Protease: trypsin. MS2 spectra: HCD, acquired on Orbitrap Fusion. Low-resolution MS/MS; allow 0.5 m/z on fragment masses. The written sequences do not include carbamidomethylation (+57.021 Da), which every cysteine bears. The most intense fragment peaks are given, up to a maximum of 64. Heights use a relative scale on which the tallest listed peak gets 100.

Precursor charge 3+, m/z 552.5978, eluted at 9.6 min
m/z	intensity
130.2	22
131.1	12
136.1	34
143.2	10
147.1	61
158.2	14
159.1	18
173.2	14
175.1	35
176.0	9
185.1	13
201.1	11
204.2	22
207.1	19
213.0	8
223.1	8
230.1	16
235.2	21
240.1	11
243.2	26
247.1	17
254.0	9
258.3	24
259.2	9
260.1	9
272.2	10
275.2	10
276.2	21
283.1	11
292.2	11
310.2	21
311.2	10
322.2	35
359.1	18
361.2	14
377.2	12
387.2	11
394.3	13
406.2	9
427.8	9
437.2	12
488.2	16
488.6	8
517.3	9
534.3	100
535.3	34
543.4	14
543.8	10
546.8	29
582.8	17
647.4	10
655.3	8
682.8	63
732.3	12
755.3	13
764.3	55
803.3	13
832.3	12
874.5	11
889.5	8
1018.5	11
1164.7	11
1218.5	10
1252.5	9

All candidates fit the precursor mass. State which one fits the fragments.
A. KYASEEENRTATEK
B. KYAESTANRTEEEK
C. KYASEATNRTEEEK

B

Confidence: 0.98
Peak identities: 147.1 = y1; 276.2 = y2; 534.3 = y4; 1164.7 = y10; 582.8 = y10++; 647.4 = y11++; 682.8 = y12++; 764.3 = y13++; 292.2 = b2; 258.3 = y2-H2O; 387.2 = y3-H2O; 517.3 = y4-NH3; 275.2 = b2-NH3; 755.3 = b13++ or y13-H2O++; 546.8 = precursor-H2O+++; 136.1 = imm(Y); 535.3 = y4 13C